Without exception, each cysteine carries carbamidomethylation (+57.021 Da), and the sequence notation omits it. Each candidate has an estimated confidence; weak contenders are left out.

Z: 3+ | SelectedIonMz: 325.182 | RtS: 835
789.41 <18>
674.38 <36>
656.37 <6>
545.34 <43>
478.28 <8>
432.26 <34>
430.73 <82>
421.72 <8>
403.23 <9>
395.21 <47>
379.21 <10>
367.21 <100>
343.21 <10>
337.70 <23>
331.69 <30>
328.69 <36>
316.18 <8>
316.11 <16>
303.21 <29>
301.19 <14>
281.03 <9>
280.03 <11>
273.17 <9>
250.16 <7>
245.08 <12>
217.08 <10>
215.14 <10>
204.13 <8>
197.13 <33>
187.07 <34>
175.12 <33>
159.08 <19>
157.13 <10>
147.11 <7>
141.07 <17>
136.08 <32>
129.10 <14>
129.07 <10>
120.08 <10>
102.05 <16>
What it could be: {"IADELEKR": "very strong"}
Modifications: none | Elemental formula: C41H72N12O15 | Cleavages seen: 7 of 7 | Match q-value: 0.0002 | Precursor neutral mass: 972.524 Da | Order taken from the database: none
Assignments:
102.05,imm E
157.13,a2+
159.08,int AD-CO
175.12,y1+
187.07,int AD
217.08,int DE-CO
245.08,int DE
273.17,y4++
303.21,y2+
316.11,int ADE
328.69,y5-H2O++
337.70,y5++
395.21,y6++
421.72,y7-H2O++
430.73,y7++
432.26,y3+
545.34,y4+
656.37,y5-H2O+
674.38,y5+
789.41,y6+

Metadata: Proteins were digested with trypsin. Precursors were fragmented using HCD; instrument: Orbitrap Exploris 480.